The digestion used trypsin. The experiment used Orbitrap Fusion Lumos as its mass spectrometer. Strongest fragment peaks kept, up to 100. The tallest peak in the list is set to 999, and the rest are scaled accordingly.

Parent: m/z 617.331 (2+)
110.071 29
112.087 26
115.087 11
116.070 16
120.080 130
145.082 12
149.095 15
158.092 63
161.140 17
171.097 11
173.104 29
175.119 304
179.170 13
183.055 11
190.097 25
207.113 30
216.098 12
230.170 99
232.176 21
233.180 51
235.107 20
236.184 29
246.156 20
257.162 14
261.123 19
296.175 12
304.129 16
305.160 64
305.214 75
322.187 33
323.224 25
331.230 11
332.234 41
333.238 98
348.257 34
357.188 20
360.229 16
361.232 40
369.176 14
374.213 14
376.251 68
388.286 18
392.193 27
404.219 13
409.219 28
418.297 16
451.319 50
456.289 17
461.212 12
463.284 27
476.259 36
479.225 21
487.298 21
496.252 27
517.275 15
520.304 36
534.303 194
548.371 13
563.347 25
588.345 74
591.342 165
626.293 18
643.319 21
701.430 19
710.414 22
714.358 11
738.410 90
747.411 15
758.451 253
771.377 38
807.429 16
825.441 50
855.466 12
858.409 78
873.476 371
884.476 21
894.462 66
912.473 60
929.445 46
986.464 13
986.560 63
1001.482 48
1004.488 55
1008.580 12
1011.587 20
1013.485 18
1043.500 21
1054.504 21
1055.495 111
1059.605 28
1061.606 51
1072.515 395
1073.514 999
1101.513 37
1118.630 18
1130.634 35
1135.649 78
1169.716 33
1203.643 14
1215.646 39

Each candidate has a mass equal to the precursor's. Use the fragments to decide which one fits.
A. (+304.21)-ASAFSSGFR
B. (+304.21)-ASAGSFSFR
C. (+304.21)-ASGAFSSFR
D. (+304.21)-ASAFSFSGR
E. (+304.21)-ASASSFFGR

(C)
Matched b and y ions: 8 for A, 11 for B, 15 for C, 5 for D and 6 for E.

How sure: almost certain
Fragment assignments:
112.087 → Imm-R-NH3
120.080 → Imm-F
158.092 → y1-NH3+
175.119 → y1+
216.098 → int SGA
305.160 → y2-NH3+
305.214 → intact tag
322.187 → y2+
348.257 → a1+
376.251 → b1+
392.193 → y3-NH3+
409.219 → y3+
463.284 → b2+
479.225 → y4-NH3+
496.252 → y4+
520.304 → b3+
563.347 → a4+
591.342 → b4+
626.293 → y5-NH3+
643.319 → y5+
710.414 → a5+
714.358 → y6+
738.410 → b5+
771.377 → y7+
807.429 → b6-H2O+
825.441 → b6+
858.409 → y8+
884.476 → a7+
894.462 → b7-H2O+
912.473 → b7+